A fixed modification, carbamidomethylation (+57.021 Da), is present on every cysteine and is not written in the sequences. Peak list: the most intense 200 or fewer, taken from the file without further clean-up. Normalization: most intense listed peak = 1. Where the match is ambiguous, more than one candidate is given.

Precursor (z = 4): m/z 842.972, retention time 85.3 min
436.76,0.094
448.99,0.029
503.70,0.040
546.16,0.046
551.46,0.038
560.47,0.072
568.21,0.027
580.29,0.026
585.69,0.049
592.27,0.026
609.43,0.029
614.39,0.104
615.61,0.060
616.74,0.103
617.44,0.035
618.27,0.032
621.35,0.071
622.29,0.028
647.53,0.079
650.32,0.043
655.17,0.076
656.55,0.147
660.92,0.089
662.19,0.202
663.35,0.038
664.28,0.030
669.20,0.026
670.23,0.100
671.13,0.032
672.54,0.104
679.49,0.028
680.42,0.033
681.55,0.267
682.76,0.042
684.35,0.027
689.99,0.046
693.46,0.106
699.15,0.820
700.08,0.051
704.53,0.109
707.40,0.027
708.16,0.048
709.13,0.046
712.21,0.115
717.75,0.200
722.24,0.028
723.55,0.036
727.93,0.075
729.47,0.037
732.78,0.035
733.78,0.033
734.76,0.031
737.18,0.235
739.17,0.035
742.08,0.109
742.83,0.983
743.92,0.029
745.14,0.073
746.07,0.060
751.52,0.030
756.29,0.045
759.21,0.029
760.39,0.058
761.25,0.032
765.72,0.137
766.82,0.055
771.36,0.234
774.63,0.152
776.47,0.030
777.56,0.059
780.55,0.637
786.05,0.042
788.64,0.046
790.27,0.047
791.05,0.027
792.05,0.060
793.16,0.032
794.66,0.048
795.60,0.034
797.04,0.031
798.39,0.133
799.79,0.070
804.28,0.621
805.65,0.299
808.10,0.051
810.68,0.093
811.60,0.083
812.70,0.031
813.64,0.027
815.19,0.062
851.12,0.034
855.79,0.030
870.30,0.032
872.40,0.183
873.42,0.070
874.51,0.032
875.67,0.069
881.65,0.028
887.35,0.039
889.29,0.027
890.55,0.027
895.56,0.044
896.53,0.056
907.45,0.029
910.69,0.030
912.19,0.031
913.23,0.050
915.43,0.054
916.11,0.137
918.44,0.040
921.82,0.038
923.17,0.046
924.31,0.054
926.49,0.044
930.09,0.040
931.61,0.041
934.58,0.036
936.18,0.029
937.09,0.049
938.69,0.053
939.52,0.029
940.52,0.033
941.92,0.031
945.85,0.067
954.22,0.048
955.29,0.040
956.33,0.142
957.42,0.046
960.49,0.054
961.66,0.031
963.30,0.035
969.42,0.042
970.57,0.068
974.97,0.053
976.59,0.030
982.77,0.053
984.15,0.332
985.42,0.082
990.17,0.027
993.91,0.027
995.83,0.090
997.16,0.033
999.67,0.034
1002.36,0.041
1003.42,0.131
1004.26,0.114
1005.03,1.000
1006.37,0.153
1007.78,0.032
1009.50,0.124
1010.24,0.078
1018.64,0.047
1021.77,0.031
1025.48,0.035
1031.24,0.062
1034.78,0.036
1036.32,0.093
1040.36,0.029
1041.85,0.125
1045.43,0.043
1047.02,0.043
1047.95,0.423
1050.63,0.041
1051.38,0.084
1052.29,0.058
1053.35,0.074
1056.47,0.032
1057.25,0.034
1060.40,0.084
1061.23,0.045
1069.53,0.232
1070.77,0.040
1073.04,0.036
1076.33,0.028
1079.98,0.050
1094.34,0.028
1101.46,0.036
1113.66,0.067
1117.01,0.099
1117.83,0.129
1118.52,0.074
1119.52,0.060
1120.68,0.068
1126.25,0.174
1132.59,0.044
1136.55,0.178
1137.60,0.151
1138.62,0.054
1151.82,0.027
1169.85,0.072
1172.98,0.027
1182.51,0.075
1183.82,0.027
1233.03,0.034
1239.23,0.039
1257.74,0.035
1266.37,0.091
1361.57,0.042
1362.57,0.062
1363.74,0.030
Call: TKNPVDHTLIIEPPVRLHGDPTVPKPNIASL
P(correct): 99%
Molecular formula: C152H250N42O44
Theoretical neutral mass: 3367.8616 Da
Bonds covered: 6 of 30
Protein: Probable acetyl-coenzyme A synthetase (SPCC191.02c, P78773)
Position in protein: 2-32
Organism: Schizosaccharomyces pombe
Precursor neutral mass: 3367.859 Da
What each peak is: 614.39 -> y6, 616.74 -> b11++, 670.23 -> y19+++, 681.55 -> b12++, 956.33 -> y18++, 1005.03 -> y19++, 1006.37 -> b9, 1069.53 -> y20++, 1136.55 -> y11, 1137.60 -> y11 isotope

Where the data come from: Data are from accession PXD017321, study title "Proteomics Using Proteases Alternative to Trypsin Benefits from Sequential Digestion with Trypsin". The specimen is from Schizosaccharomyces pombe OY26. Conditions of this sample: strain: oy26; material: whole cell lysate; extract: in-gel digest with AspN. Proteolysis: Asp-N. The peptide ions were fragmented by CID; the mass spectrometer was LTQ Orbitrap Elite. The fragment scans are low resolution (about ±0.5 m/z).